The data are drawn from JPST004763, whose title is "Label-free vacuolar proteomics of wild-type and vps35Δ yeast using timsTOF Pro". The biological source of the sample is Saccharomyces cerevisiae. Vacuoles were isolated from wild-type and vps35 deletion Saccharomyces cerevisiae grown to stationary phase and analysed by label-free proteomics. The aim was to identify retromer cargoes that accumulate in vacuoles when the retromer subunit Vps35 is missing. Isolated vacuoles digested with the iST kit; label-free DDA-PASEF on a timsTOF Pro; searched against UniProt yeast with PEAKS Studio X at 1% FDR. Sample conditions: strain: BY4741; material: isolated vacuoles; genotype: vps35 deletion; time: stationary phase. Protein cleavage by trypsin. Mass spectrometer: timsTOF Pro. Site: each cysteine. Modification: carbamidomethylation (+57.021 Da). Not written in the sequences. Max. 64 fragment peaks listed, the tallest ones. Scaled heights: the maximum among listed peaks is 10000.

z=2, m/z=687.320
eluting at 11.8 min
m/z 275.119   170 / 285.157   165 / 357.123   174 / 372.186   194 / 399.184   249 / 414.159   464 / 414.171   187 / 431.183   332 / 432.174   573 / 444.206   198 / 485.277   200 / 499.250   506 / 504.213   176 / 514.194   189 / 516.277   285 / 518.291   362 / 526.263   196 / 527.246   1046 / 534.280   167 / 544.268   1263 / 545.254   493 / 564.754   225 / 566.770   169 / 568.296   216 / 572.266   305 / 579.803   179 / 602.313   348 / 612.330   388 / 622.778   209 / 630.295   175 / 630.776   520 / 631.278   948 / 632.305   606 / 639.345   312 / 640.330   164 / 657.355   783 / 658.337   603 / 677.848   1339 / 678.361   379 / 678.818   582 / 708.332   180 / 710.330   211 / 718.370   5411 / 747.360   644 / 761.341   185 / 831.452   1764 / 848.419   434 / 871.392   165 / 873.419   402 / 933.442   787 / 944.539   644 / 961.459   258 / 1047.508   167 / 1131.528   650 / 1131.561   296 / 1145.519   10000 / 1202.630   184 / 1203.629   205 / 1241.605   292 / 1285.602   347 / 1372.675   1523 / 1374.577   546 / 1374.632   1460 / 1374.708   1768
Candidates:
- IDPDWDNAQTAK | fairly confident, 90%
PTMs: none
Intensity explained: 29%
Protein match: Alpha-1,3-mannosyltransferase MNT3 (MNT3, P40549)
Taxon: Saccharomyces cerevisiae
Order not fixed by the main ion series: P3-D4, D6-N7, A8-K12
Ions assigned: [(372.186, "internal-AQTA"), (514.194, "internal-DPDW"), (518.291, "y5+"), (564.754, "y10-NH3++"), (630.776, "y11++"), (747.360, "y7+"), (933.442, "y8+"), (1145.519, "y10+")]